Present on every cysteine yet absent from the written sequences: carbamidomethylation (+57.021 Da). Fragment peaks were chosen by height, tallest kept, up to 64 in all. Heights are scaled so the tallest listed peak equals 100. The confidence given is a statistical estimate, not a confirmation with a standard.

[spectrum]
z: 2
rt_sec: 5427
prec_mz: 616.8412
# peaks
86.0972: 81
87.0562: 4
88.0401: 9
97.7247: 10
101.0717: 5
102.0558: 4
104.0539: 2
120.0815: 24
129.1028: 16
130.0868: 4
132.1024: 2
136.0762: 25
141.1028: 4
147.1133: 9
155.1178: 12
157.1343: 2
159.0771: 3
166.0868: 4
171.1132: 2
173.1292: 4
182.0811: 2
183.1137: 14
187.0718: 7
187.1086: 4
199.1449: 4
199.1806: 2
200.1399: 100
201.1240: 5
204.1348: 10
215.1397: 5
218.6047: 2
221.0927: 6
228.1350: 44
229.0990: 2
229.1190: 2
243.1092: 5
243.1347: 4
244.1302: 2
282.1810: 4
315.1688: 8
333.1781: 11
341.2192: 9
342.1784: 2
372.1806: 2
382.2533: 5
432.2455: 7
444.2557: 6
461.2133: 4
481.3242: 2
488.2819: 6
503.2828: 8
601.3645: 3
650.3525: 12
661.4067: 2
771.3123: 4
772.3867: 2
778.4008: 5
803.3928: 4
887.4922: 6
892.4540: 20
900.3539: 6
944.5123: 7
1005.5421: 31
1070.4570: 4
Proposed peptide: NILNQFAVEGK
Match probability: 0.99
Modified residues: none
Formula: C55H89N15O17
Calculated mass: 1231.6561 Da
Mass error: +9.5 ppm
Intensity explained: 70%
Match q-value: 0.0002
Order not fixed by the main ion series: N1-I2, N4-Q5
Ions assigned: {"200.1399": "a_2", "86.0972": "imm(L/I)", "228.1350": "b_2", "1005.5421": "y_9", "120.0815": "imm(F)", "892.4540": "y_8", "129.1028": "y_1-H2O", "650.3525": "y_6", "333.1781": "y_3", "204.1348": "y_2", "147.1133": "y_1", "341.2192": "b_3", "503.2828": "y_5", "315.1688": "y_3-H2O", "432.2455": "y_4", "187.0718": "internal EG", "201.1240": "internal VE-CO", "243.1092": "internal NQ", "101.0717": "imm(Q)", "87.0562": "a_1", "130.0868": "y_1-NH3", "102.0558": "imm(E)", "461.2133": "internal NQFA", "187.1086": "y_2-NH3", "159.0771": "internal EG-CO", "229.1190": "internal VE", "171.1132": "internal AV"}

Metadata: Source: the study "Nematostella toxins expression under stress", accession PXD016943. Organism(s): Nematostella vectensis. Recorded for this sample: material: whole polyps (3 females pooled); strain: North Carolina population; treatment: control (20 °C, normal conditions). Digestion: trypsin. Spectra were recorded on Q Exactive using HCD fragmentation.